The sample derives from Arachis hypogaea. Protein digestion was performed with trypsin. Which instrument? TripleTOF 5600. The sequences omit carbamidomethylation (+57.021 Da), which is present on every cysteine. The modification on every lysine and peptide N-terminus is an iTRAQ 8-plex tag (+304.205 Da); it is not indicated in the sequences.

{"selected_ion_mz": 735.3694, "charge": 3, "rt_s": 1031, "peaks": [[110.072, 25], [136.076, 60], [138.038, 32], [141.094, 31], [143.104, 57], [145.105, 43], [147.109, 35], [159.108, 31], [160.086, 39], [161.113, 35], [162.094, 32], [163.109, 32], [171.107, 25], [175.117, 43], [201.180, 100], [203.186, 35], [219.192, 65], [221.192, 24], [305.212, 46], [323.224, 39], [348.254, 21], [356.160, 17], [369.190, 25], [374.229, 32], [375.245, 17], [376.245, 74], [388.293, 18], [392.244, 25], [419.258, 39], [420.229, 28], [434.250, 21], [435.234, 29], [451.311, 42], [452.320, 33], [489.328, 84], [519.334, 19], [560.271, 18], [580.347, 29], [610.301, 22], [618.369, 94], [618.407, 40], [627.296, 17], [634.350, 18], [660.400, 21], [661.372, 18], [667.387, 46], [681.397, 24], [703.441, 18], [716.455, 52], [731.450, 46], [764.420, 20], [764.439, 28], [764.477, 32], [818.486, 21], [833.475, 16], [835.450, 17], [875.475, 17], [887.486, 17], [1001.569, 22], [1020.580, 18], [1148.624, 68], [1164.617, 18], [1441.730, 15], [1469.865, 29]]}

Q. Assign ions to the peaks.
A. 451.311 -> y1 +K, 580.347 -> y2 +E, 667.387 -> y3 +S, 764.439 -> y4 +P, 610.301 -> y13^3, 376.245 -> b1 +A, 489.328 -> b2 +I, 618.369 -> b3 +E, 731.450 -> b4 +I, 818.486 -> b5 +S, 875.475 -> y5-H2O, 348.254 -> a1, 136.076 -> imm. Y

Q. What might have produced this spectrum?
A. AIEISSNEYEPSEK
Assignment confidence: confident